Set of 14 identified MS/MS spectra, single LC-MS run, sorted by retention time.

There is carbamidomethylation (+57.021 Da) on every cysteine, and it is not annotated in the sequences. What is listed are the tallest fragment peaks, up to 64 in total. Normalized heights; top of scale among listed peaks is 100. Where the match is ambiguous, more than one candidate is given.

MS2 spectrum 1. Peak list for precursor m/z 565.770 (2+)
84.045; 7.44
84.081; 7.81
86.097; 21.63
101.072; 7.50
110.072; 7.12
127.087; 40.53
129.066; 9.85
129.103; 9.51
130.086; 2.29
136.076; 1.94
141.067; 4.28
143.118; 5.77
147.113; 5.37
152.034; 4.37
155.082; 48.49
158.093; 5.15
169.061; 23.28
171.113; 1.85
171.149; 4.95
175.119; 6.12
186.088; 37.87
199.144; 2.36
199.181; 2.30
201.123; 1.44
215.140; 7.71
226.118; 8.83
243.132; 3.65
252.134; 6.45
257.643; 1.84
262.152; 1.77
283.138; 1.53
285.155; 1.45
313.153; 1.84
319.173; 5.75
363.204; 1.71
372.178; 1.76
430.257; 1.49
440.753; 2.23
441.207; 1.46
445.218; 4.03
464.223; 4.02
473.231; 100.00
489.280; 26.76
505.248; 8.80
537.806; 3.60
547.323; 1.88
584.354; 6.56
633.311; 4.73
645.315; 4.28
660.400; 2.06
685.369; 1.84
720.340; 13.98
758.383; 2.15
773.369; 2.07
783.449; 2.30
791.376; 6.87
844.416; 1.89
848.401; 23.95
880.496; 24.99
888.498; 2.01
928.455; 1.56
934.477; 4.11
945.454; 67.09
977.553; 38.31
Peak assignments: 175.12 (y1 +R); 262.15 (y2 +S); 319.17 (y3 +G); 505.25 (y4 +W); 633.31 (y5 +Q); 720.34 (y6 +S); 791.38 (y7 +A); 848.40 (y8 +G); 945.45 (y9 +P); 473.23 (y9++); 186.09 (b2 +GQ); 283.14 (b3 +P); 773.37 (y7-H2O); 464.22 (y9-H2O++); 169.06 (b2-NH3); 158.09 (a2); 127.09 (internal PG-CO); 129.07 (internal GA); 155.08 (internal PG); 226.12 (internal QP); 313.15 (internal PGAS); 441.21 (internal PGASQ); 84.05 (Imm-Q-NH3); 101.07 (Imm-Q)
Peptide call: GQPGASQWGSR, probability 0.99

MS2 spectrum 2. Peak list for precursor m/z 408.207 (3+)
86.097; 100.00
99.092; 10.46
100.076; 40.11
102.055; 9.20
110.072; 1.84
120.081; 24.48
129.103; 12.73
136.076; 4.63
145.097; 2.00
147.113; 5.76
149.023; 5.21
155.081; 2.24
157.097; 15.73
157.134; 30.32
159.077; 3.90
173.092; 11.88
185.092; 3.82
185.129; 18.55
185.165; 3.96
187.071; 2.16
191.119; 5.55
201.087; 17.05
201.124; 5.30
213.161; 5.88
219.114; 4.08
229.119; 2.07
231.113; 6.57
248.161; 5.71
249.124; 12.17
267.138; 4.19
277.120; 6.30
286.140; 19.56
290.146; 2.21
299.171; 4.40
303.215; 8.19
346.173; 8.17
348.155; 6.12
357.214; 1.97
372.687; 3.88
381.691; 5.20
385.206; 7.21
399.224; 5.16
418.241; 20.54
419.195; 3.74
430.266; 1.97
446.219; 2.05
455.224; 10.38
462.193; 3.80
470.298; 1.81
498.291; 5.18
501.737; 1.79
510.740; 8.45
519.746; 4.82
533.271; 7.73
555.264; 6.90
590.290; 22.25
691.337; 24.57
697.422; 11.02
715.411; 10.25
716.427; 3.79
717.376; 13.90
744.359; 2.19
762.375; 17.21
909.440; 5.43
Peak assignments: 147.11 (y1 +K); 303.22 (y2 +R); 418.24 (y3 +D); 533.27 (y4 +N[Deamidated]); 267.14 (y4++); 590.29 (y5 +G); 691.34 (y6 +T); 346.17 (y6++); 762.38 (y7 +A); 381.69 (y7++); 909.44 (y8 +F); 455.22 (y8++); 519.75 (y9++ +E); 555.26 (y10++ +A); 185.13 (b2 +LA); 129.10 (y1-H2O); 744.36 (y7-H2O); 372.69 (y7-H2O++); 446.22 (y8-H2O++); 510.74 (y9-H2O++); 157.13 (a2); 145.10 (internal AT-CO); 155.08 (internal AT-H2O); 159.08 (internal TG); 173.09 (internal AT); 191.12 (internal FA-CO); 201.09 (internal AE); 219.11 (internal FA); 249.12 (internal EF-CO); 277.12 (internal EF); 348.16 (internal AEF); 419.20 (internal AEFA); 86.10 (Imm-L/I); 102.06 (Imm-E); 120.08 (Imm-F)
Peptide call: LAEFATGN[Deamidated]DRK, probability 0.99

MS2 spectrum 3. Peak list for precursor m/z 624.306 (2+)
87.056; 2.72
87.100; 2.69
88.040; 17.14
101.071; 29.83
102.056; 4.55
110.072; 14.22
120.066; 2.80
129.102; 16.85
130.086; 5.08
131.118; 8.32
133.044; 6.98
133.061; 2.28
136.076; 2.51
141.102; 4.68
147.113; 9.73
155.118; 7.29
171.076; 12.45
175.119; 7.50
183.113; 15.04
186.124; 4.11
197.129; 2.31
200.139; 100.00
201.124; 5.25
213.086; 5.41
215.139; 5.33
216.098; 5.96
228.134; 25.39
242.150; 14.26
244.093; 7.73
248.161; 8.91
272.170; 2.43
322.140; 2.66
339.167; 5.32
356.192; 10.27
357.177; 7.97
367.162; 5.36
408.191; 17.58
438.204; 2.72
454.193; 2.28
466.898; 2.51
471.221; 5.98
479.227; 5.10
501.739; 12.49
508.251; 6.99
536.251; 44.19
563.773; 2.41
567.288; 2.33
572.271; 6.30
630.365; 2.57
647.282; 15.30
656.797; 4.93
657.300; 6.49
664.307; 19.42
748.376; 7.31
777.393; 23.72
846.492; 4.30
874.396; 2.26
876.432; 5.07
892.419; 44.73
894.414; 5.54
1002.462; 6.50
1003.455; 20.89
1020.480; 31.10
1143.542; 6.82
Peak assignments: 147.11 (y1 +K); 248.16 (y2 +T); 408.19 (y3 +C); 479.23 (y4 +A); 536.25 (y5 +G); 664.31 (y6 +Q); 777.39 (y7 +L); 892.42 (y8 +D); 1020.48 (y9 +Q); 567.29 (y10++ +L); 228.13 (b2 +NL); 356.19 (b3 +Q); 471.22 (b4 +D); 129.10 (y1-H2O); 130.09 (y1-NH3); 647.28 (y6-NH3); 438.20 (y8-NH3++); 1002.46 (y9-H2O); 1003.46 (y9-NH3); 501.74 (y9-H2O++); 339.17 (b3-NH3); 454.19 (b4-NH3); 87.06 (a1); 200.14 (a2); 216.10 (internal QD-CO); 242.15 (internal LQ); 244.09 (internal QD); 357.18 (internal LQD); 88.04 (Imm-D); 101.07 (Imm-Q); 133.04 (Imm-C(cam))
Peptide call: NLQDLQGACTK, probability 0.99

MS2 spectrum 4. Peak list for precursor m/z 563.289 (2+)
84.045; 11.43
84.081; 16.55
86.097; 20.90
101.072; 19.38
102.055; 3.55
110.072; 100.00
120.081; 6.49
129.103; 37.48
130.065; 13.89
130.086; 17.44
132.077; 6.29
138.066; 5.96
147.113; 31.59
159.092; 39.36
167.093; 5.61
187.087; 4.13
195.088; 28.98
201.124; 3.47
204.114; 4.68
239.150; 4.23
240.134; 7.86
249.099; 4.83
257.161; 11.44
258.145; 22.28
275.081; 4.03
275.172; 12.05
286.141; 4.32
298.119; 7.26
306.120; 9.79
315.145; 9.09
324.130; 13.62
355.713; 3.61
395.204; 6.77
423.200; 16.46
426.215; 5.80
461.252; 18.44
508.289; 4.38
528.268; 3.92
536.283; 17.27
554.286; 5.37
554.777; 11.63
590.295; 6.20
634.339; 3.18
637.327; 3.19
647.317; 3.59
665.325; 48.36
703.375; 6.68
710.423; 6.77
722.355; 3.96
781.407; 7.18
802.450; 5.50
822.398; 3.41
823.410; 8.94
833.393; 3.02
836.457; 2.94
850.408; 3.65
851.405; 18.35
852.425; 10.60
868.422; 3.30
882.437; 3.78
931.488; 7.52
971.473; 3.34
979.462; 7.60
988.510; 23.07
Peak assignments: 147.11 (y1 +K); 275.17 (y2 +Q); 461.25 (y3 +W); 590.30 (y4 +E); 703.38 (y5 +L); 802.45 (y6 +V); 931.49 (y7 +E); 988.51 (y8 +G); 195.09 (b2 +HG); 324.13 (b3 +E); 423.20 (b4 +V); 536.28 (b5 +L); 665.33 (b6 +E); 851.41 (b7 +W); 979.46 (b8 +Q); 129.10 (y1-H2O); 130.09 (y1-NH3); 257.16 (y2-H2O); 258.15 (y2-NH3); 306.12 (b3-H2O); 647.32 (b6-H2O); 833.39 (b7-H2O); 167.09 (a2); 395.20 (a4); 508.29 (a5); 637.33 (a6); 823.41 (a7); 554.29 (precursor-H2O++); 554.78 (precursor-NH3++); 286.14 (internal GEV); 315.15 (internal WQ); 84.05 (Imm-E-H2O); 84.08 (Imm-K-NH3); 86.10 (Imm-L/I); 101.07 (Imm-Q); 102.06 (Imm-E); 110.07 (Imm-H); 159.09 (Imm-W)
Peptide call: HGEVLEWQK, probability 0.99

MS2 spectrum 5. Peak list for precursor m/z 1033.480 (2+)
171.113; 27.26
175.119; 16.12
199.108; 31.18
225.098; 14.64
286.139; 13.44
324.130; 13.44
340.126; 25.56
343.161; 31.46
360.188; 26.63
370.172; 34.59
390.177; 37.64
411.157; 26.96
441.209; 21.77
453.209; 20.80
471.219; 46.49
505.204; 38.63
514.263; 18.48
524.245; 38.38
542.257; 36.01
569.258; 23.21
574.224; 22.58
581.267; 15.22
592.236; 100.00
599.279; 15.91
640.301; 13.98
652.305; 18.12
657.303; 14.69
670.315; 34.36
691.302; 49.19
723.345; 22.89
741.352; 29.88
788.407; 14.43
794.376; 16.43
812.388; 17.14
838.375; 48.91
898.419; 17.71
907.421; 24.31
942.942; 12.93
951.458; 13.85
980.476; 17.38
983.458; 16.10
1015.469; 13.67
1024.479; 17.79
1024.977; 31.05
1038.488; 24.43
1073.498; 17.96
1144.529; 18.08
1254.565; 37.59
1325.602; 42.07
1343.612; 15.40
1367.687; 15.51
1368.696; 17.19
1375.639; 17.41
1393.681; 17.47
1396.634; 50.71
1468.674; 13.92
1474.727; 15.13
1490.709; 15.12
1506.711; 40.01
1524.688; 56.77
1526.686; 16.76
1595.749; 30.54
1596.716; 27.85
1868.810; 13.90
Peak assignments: 390.18 (y3 +HAY); 505.20 (y4 +N[Deamidated]); 592.24 (y5 +S); 691.30 (y6 +V); 838.38 (y7 +F); 951.46 (y8 +L); 1038.49 (y9 +S); 1254.57 (y11 +SE); 1325.60 (y12 +A); 1396.63 (y13 +A); 1524.69 (y15 +GA); 199.11 (b2 +TP); 286.14 (b3 +S); 343.16 (b4 +G); 471.22 (b5 +Q); 542.26 (b6 +A); 599.28 (b7 +G); 670.32 (b8 +A); 741.35 (b9 +A); 812.39 (b10 +A); 1375.64 (b15); 1474.73 (b16 +V); 907.42 (b19++ +SN[Deamidated]H); 942.94 (b20++ +A); 574.22 (y5-H2O); 453.21 (b5-H2O); 524.25 (b6-H2O); 581.27 (b7-H2O); 652.31 (b8-H2O); 723.35 (b9-H2O); 794.38 (b10-H2O); 898.42 (b19-H2O++); 171.11 (a2); 514.26 (a6); 1024.48 (precursor-H2O++); 324.13 (internal N[Deamidated]HA); 340.13 (internal SN[Deamidated]H); 370.17 (internal PSGQ); 441.21 (internal PSGQA); 1024.98 (precursor-H2O++ isotope)
Peptide call: TPSGQAGAAASESLFVSN[Deamidated]HAY, probability 0.99

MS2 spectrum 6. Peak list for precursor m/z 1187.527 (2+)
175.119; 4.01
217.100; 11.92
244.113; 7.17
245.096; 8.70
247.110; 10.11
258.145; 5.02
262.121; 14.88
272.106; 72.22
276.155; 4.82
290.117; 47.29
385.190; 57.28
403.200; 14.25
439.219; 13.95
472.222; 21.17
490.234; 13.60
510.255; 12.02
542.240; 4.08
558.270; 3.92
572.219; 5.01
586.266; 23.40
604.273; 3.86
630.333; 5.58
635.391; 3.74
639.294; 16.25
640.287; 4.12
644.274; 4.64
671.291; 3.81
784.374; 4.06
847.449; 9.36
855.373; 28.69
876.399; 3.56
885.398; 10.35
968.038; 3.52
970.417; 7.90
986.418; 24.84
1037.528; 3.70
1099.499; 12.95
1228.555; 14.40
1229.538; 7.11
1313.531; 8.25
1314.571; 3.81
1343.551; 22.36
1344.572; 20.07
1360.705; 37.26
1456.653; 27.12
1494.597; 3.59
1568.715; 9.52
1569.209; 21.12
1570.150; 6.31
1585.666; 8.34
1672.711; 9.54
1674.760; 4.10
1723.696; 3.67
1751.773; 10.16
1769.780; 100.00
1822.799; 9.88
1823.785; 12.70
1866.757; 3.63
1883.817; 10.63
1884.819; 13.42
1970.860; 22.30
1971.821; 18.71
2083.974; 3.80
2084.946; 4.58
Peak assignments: 276.16 (y2 +EK); 439.22 (y3 +Y); 510.26 (y4 +A); 639.29 (y5 +E); 855.37 (y7 +SE); 986.42 (y8 +M); 1099.50 (y9 +L); 1228.56 (y10 +E); 1343.55 (y11 +D); 1456.65 (y12 +L); 1585.67 (y13 +E); 1672.71 (y14 +S); 1769.78 (y15 +P); 885.40 (y15++); 1883.82 (y16 +N); 1970.86 (y17 +S); 2083.97 (y18 +L); 258.15 (y2-H2O); 1751.77 (y15-H2O); 876.40 (y15-H2O++); 671.29 (internal PSELDE); 1884.82 (y16 isotope)
Peptide call: [Acetyl]-M[Oxidation]TLSNPSELDELMSEEAYEK, probability 0.90

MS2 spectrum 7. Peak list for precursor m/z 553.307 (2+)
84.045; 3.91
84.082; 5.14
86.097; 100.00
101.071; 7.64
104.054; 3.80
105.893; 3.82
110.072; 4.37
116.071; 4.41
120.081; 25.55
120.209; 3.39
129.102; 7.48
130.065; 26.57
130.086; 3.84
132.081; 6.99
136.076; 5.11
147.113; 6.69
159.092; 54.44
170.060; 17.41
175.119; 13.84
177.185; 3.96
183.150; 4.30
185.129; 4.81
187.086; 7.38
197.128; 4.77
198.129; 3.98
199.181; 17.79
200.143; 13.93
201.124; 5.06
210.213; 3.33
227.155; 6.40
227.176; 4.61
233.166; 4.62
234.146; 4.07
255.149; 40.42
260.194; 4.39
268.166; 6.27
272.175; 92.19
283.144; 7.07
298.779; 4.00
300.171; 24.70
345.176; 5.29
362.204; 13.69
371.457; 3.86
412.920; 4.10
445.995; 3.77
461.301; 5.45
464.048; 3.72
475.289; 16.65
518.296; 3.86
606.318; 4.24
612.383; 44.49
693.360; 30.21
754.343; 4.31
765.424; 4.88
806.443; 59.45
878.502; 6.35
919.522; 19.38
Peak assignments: 147.11 (y1 +K); 234.15 (y2 +S); 362.20 (y3 +Q); 475.29 (y4 +I); 693.36 (y6 +SM); 806.44 (y7 +L); 919.52 (y8 +L); 300.17 (b2 +WL); 129.10 (y1-H2O); 130.09 (y1-NH3); 345.18 (y3-NH3); 272.18 (a2); 199.18 (internal LL-CO); 201.12 (internal LS); 227.18 (internal LL); 84.05 (Imm-Q-NH3); 84.08 (Imm-K-NH3); 86.10 (Imm-L/I); 101.07 (Imm-Q); 104.05 (Imm-M); 159.09 (Imm-W)
Peptide call: WLLSMIQSK, probability 0.99

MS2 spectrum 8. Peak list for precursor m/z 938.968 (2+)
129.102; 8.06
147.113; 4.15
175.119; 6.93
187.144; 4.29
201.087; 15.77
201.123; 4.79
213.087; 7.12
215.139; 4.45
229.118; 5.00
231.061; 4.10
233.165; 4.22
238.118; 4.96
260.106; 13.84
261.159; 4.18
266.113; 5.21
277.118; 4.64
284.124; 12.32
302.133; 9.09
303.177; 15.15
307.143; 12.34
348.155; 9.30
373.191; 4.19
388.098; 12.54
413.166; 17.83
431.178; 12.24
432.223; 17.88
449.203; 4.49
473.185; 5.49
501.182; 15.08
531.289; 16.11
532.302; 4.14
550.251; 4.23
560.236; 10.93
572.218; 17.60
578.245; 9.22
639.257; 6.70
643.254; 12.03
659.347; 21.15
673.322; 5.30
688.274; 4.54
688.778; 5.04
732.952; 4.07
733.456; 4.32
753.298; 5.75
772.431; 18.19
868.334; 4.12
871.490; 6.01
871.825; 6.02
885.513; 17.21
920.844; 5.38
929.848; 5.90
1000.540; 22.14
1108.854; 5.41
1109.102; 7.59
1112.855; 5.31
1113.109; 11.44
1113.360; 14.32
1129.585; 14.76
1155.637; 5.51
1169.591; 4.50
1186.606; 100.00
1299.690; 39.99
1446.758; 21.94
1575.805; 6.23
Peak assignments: 175.12 (y1 +R); 303.18 (y2 +Q); 432.22 (y3 +E); 531.29 (y4 +V); 659.35 (y5 +Q); 772.43 (y6 +L); 885.51 (y7 +L); 1000.54 (y8 +D); 1129.59 (y9 +E); 1186.61 (y10 +G); 1299.69 (y11 +L); 1446.76 (y12 +F); 1575.81 (y13 +E); 302.13 (b3 +ETA); 431.18 (b4 +E); 578.25 (b5 +F); 213.09 (b2-H2O); 284.12 (b3-H2O); 413.17 (b4-H2O); 560.24 (b5-H2O); 673.32 (b6-H2O); 550.25 (a5); 201.09 (internal AE); 201.12 (internal DL-CO); 229.12 (internal DL); 233.17 (internal FL-CO); 261.16 (internal FL); 277.12 (internal EF); 348.16 (internal AEF); 449.20 (internal TAEF)
Peptide call: ETAEFLGEDLLQVEQR, probability 0.99

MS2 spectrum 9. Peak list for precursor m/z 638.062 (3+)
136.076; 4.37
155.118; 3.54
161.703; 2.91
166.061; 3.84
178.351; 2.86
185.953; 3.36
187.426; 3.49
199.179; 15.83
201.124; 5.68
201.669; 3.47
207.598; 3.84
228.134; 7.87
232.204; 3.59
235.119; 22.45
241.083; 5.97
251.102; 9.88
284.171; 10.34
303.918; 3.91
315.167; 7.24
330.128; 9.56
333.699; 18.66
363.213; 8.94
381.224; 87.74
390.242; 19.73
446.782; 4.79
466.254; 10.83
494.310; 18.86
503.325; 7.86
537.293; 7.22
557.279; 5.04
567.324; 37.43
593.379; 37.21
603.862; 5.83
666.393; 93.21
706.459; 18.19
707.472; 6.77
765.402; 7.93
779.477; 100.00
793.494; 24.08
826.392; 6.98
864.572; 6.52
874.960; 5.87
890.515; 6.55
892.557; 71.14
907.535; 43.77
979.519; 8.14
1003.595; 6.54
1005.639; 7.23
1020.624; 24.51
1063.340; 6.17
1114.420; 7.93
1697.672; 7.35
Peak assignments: 284.17 (y2 +HK); 381.22 (y3 +P); 494.31 (y4 +L); 593.38 (y5 +V); 706.46 (y6 +I); 793.49 (y7 +S); 907.54 (y8 +N); 1020.62 (y9 +L); 567.32 (b5); 666.39 (b6 +V); 333.70 (b6++); 779.48 (b7 +L); 390.24 (b7++); 892.56 (b8 +I); 446.78 (b8++); 1005.64 (b9 +L); 503.33 (b9++); 603.86 (b11++ +NS); 363.21 (y3-H2O); 890.52 (y8-NH3); 1003.60 (y9-NH3); 864.57 (a8); 201.12 (internal SI); 228.13 (internal LN); 235.12 (internal PH); 315.17 (internal LNS)
Peptide call: RIPAEVLILNSIVLPHK, probability 0.99

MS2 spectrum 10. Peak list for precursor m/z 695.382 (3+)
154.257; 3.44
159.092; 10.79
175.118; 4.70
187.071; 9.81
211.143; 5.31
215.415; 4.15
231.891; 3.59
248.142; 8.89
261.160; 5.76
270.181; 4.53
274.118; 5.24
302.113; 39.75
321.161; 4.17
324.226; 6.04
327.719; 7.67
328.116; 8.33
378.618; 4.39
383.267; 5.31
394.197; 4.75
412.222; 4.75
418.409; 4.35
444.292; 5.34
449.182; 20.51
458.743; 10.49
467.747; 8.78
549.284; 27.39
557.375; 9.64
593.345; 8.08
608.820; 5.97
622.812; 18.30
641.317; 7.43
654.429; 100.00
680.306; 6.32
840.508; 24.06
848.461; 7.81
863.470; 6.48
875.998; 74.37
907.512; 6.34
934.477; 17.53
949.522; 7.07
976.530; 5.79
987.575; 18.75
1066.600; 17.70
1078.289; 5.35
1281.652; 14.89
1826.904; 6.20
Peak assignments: 175.12 (y1 +R); 444.29 (y4 +LVG); 557.38 (y5 +L); 654.43 (y6 +P); 327.72 (y6++); 840.51 (y7 +W); 987.58 (y8 +F); 876.00 (y14++); 187.07 (b2 +EG); 467.75 (b8++); 549.28 (b9++ +Y); 622.81 (b10++ +F); 458.74 (b8-H2O++); 211.14 (internal PI); 270.18 (internal LVG); 324.23 (internal PLL); 383.27 (internal LLVG); 159.09 (Imm-W)
Peptide call: EGFPIRPHYFWPLLVGR, probability 0.99

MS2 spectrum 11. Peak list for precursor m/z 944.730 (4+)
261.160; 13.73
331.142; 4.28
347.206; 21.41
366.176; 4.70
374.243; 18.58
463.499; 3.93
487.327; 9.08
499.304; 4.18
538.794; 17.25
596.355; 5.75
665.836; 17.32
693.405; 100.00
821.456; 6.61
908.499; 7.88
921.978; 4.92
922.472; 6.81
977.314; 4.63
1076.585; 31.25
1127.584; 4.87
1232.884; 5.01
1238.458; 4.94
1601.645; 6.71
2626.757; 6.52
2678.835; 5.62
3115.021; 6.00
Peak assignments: 499.30 (y4); 596.36 (y5 +P); 693.41 (y6 +P); 347.21 (y6++); 821.46 (y7 +Q); 908.50 (y8 +S); 1076.59 (y10 +PA); 538.79 (y10++); 261.16 (b2 +IF); 374.24 (b3 +L); 487.33 (b4 +L)
Peptide call: IFLLIQSVLASSADADHSPSSQGSSEAPASQPPPQVR picked at isotope +1, probability 0.90

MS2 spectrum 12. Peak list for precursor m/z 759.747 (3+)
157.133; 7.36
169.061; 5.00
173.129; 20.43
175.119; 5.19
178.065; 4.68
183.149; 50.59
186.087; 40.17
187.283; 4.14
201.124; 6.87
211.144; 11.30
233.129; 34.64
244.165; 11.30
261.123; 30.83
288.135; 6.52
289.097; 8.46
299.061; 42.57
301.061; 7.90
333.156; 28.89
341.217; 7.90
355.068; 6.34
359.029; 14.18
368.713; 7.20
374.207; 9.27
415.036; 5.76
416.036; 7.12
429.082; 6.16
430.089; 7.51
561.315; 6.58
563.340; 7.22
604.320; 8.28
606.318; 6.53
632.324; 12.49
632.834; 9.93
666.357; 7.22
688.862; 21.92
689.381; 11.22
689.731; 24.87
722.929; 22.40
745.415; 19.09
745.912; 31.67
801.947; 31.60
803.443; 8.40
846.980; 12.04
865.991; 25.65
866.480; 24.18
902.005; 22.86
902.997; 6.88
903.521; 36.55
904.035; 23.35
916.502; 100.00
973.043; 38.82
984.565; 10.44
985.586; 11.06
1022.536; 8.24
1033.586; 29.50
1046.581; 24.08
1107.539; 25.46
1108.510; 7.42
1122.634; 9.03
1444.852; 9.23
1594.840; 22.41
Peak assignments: 175.12 (y1 +R); 1107.54 (y11); 632.32 (y12++ +R); 688.86 (y13++ +L); 745.42 (y14++ +L); 801.95 (y15++ +I); 865.99 (y16++ +Q); 916.50 (y17++ +T); 973.04 (y18++ +L); 1046.58 (y19++ +F); 186.09 (b2 +AN); 333.16 (b3 +F); 169.06 (b2-NH3); 846.98 (b16-H2O++); 745.91 (y14++ isotope)
Peptide call: ANFLTQILLRPGASDLTGSFR, probability 0.99

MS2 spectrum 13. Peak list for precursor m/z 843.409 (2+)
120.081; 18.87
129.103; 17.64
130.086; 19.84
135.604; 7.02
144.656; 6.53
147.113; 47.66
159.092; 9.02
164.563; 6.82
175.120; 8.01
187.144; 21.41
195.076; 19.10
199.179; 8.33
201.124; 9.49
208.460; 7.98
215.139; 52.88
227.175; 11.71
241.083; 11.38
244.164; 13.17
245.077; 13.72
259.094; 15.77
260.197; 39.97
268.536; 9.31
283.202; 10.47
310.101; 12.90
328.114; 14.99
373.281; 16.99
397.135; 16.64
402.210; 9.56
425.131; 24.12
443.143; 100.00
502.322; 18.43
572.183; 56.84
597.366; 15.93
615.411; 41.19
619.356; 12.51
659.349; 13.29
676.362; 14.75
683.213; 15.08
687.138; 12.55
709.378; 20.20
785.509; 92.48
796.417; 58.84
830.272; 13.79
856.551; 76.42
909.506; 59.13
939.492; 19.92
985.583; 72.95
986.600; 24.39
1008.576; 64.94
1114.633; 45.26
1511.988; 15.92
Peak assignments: 147.11 (y1 +K); 260.20 (y2 +L); 373.28 (y3 +L); 502.32 (y4 +E); 615.41 (y5 +L); 785.51 (y7 +GL); 856.55 (y8 +A); 985.58 (y9 +E); 1114.63 (y10 +E); 328.11 (b3 +[Gln->pyro-Glu]-QTD); 443.14 (b4 +D); 572.18 (b5 +E); 830.27 (b7 +EE); 129.10 (y1-H2O); 130.09 (y1-NH3); 195.08 (b2-H2O); 310.10 (b3-H2O); 425.13 (b4-H2O); 683.21 (b6-H2O); 199.18 (internal LL-CO); 227.18 (internal LL); 241.08 (internal EE-H2O); 245.08 (internal DE); 259.09 (internal EE)
Peptide call: [Gln->pyro-Glu]-QTDDEEEAGLLELLK, probability 0.99

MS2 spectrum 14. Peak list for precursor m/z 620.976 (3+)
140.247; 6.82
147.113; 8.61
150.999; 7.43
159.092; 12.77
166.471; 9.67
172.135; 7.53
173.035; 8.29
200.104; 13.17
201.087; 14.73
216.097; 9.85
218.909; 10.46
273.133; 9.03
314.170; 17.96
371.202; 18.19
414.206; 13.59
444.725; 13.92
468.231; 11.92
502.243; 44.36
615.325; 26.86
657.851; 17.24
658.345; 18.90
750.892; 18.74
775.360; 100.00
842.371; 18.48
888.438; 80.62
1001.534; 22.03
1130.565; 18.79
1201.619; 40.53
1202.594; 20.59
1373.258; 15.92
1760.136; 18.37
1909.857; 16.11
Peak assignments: 147.11 (y1 +K); 371.20 (y3 +HS); 502.24 (y4 +M); 615.33 (y5 +L); 775.36 (y6 +C); 888.44 (y7 +L); 444.73 (y7++); 1001.53 (y8 +I); 1130.57 (y9 +E); 1201.62 (y10 +A); 657.85 (y11++ +L); 750.89 (y12++ +W); 842.37 (b8-NH3); 201.09 (internal AE); 216.10 (internal TN); 314.17 (internal LAE); 159.09 (Imm-W)
Peptide call: SGTNWLAEILCLMHSK picked at isotope +1, probability 0.85

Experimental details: The sample originates from Homo sapiens. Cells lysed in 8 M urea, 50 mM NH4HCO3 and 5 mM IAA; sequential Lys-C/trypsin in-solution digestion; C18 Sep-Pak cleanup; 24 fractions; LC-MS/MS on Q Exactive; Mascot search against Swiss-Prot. The sample: run type: fraction series; strain: Hep3B; material: cells; health: hepatocellular carcinoma; method: Q Exactive, data-dependent LC-MS/MS; fraction: fraction 23. Fragmentation by HCD.